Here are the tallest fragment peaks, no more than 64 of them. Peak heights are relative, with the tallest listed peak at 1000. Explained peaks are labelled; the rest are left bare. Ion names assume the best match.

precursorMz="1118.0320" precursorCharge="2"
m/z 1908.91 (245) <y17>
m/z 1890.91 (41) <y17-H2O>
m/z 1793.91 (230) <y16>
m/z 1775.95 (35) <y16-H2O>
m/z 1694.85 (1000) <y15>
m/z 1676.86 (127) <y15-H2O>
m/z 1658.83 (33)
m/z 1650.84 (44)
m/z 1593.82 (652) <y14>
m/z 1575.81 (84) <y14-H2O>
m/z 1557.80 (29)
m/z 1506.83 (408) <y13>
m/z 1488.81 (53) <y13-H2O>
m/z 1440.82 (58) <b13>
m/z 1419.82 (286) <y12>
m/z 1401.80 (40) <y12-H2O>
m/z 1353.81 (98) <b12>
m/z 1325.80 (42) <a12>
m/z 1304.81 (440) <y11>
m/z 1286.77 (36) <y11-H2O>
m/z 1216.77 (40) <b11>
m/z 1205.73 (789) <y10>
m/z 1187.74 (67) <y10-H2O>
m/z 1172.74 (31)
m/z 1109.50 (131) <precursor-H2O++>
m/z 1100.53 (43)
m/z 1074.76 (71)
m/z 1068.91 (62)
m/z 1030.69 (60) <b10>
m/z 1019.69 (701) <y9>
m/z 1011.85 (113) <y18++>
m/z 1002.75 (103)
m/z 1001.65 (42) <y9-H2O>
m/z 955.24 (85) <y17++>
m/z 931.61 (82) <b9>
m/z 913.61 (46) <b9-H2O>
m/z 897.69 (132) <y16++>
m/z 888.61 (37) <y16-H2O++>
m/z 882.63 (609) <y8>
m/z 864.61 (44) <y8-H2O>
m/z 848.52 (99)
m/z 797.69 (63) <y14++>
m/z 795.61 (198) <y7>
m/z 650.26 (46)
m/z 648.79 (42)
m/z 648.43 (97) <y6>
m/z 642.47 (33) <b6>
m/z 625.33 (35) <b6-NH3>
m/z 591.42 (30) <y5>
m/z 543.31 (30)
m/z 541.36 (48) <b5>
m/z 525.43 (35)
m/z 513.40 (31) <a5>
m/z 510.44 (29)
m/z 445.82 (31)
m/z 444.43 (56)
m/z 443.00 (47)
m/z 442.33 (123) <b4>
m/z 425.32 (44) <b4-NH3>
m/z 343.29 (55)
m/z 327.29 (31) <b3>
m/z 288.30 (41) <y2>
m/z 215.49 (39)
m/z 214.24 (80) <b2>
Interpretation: VNLDVTSSDVWHSFGSSELR
How sure: 0.99
Alternatives: none found
Chemical formula: C97H147N27O34 | Theoretical neutral mass: 2234.0604 Da | Precursor error: -4.9 ppm | Explained intensity: 89% | Bond coverage: 15 of 19 | Neutral mass: 2234.049 Da

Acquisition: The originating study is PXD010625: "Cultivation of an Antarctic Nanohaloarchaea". Recorded for this sample: run type: fraction series; organism: Candidatus Nanohaloarchaeum antarcticus with Halorubrum lacusprofundi (enrichment co-culture); material: cells (whole cell protein extract); extract: SDS-PAGE gel slice, in-gel trypsin digest; fraction: gel slice below 52 kDa. Enzyme: trypsin. MS instrument: Orbitrap Fusion Lumos. The fragment scans are low resolution (about ±0.5 m/z).